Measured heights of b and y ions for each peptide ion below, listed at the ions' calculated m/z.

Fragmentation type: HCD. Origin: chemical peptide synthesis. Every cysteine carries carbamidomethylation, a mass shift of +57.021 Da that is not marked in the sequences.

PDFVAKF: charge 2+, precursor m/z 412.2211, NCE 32
166.086 71 y(1)
213.087 100 b(2)
294.181 58 y(2)
360.155 84 b(3)
365.218 38 y(3)
459.224 27 b(4)
464.287 26 y(4)
530.261 7 b(5)
611.355 9 y(5)
726.382 17 y(6)

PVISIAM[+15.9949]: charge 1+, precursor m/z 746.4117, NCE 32
166.053 38 y(1)
197.128 100 b(2)
237.090 73 y(2)
310.213 59 b(3)
397.245 74 b(4)
437.206 18 y(4)
510.329 10 b(5)
550.291 12 y(5)
581.366 15 b(6)

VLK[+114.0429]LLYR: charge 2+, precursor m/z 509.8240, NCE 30
175.119 29 y(1)
213.160 17 b(2)
338.182 23 y(2)
403.748 30 y(5)(2+)
451.266 28 y(3)
455.298 22 b(3)
460.290 56 y(6)(2+)
564.350 67 y(4)
681.466 4 b(5)
806.488 100 y(5)
919.572 21 y(6)

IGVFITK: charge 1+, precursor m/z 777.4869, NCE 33
147.113 14 y(1)
171.113 12 b(2)
248.160 61 y(2)
270.181 100 b(3)
361.245 45 y(3)
417.250 100 b(4)
508.313 49 y(4)
530.334 15 b(5)
607.381 9 y(5)
631.381 6 b(6)
664.403 16 y(6)

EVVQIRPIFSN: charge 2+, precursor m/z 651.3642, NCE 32
229.118 14 b(2)
328.187 5 b(3)
367.203 3 y(6)(2+)
456.245 9 b(4)
569.329 2 b(5)
733.399 100 y(6)
846.483 17 y(7)
974.542 15 y(8)
1073.610 7 y(9)

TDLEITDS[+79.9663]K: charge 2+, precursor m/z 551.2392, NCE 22
147.113 11 y(1)
217.082 100 b(2)
314.111 9 y(2)
330.166 42 b(3)
429.138 6 y(3)
443.202 26 y(7)(2+)
459.209 50 b(4)
530.186 58 y(4)
572.293 20 b(5)
643.270 68 y(5)
772.312 57 y(6)
885.396 99 y(7)
1000.423 17 y(8)

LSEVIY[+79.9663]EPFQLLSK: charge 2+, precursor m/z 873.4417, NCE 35
147.113 19 y(1)
201.123 36 b(2)
234.145 29 y(2)
330.166 58 b(3)
347.229 23 y(3)
429.234 35 b(4)
460.313 36 y(4)
588.372 19 y(5)
735.440 12 y(6)
832.493 100 y(7)
961.535 21 y(8)
1204.565 49 y(9)
1317.649 26 y(10)
1416.717 5 y(11)

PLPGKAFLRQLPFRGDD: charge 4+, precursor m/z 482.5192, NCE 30
134.045 2 y(1)
211.144 12 b(2)
353.661 4 y(6)(2+)
365.218 1 b(4)
493.313 1 b(5)
521.619 2 y(13)(3+)
540.627 3 y(14)(3+)
552.283 1 y(9)(2+)
572.978 100 y(15)(3+)
608.825 6 y(10)(2+)
609.263 2 y(5)
610.672 7 y(16)(3+)
682.359 14 y(11)(2+)
706.315 12 y(6)
717.878 20 y(12)(2+)
781.926 5 y(13)(2+)
810.436 21 y(14)(2+)
858.963 2 y(15)(2+)

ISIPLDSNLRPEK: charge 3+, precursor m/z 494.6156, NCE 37
147.113 8 y(1)
201.123 34 b(2)
276.155 2 y(2)
373.208 18 y(3)
422.238 8 y(7)(2+)
479.751 12 y(8)(2+)
529.309 13 y(4)
536.293 19 y(9)(2+)
584.820 83 y(10)(2+)
641.362 2 y(11)(2+)
642.393 11 y(5)
756.436 12 y(6)
843.468 48 y(7)
958.495 100 y(8)
1071.579 48 y(9)
1168.632 16 y(10)

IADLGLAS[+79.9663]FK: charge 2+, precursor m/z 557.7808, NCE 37
147.113 24 y(1)
185.128 69 b(2)
294.181 22 y(2)
300.155 100 b(3)
461.180 11 y(3)
470.261 14 b(5)
702.322 19 y(6)
815.406 15 y(7)
930.433 18 y(8)
1001.470 13 y(9)

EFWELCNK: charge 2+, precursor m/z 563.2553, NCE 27
147.113 5 y(1)
261.156 22 y(2)
277.118 21 b(2)
421.186 62 y(3)
425.200 32 y(6)(2+)
463.198 6 b(3)
498.734 6 y(7)(2+)
534.270 95 y(4)
592.240 4 b(4)
663.313 100 y(5)
849.392 95 y(6)
996.461 3 y(7)

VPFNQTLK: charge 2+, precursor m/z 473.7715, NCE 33
147.113 18 y(1)
197.128 6 b(2)
260.197 6 y(2)
361.245 8 y(3)
424.237 100 y(7)(2+)
458.240 1 b(4)
489.303 5 y(4)
586.298 7 b(5)
603.346 40 y(5)
750.414 74 y(6)
847.467 34 y(7)